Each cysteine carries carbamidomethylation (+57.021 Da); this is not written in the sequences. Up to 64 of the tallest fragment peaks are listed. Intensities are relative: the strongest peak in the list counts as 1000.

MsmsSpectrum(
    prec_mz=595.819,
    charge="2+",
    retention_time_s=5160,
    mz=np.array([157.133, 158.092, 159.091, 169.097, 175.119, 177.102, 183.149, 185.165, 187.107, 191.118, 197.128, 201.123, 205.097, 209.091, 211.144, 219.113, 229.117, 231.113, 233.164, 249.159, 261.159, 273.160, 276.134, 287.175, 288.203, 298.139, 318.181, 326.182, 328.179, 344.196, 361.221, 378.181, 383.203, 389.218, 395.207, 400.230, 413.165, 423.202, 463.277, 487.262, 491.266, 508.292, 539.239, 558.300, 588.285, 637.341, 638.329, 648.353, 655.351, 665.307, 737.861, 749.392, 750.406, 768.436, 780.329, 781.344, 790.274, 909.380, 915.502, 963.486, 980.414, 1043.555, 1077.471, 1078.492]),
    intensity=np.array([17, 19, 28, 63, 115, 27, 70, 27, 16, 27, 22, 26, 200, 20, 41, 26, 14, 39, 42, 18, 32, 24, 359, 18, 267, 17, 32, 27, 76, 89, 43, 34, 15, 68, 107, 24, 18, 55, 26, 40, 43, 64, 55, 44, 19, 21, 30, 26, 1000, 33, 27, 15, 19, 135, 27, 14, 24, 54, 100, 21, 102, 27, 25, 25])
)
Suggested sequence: FGAFLPASGPAR (firm, 99%)
PTMs: none; Elemental formula: C56H83N15O14; Intensity explained: 64%; Backbone bonds with an ion: 9 of 11; Source protein: Glutathione S-transferase family protein (SPO0953, Q5LUU9); Residues: 130-141; Organism: Ruegeria pomeroyi; Observed mass: 1189.623 Da; Residues whose order the peaks leave open: G9-A11
Assigned peaks: 175.119 y(1) | 400.230 y(4) | 487.262 y(5) | 558.300 y(6) | 655.351 y(7) | 328.179 y(7)^2 | 768.436 y(8) | 915.502 y(9) | 1043.555 y(11) | 205.097 b(2) | 276.134 b(3) | 423.202 b(4) | 158.092 y(1)-NH3 | 326.182 y(3)-NH3 | 383.203 y(4)-NH3 | 637.341 y(7)-H2O | 638.329 y(7)-NH3 | 177.102 a(2) | 395.207 a(4) | 169.097 int. PA | 191.118 int. AF-CO | 219.113 int. AF | 233.164 int. FL-CO | 261.159 int. FL | 389.218 int. GAFL
Probably mixed in: LPAEDMMDIR (2+), giving 211.144 b(2) | 288.203 y(2) | 665.307 y(5) | 909.380 y(7) | 980.414 y(8) | 1077.471 y(9)

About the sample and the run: Organisms in this study: Alteromonas macleodii and Ruegeria pomeroyi DSS-3. Conditions of this sample: strain: DSS-3; material: cells; medium: acetate. The proteins were cleaved with trypsin. Measured on Orbitrap Fusion.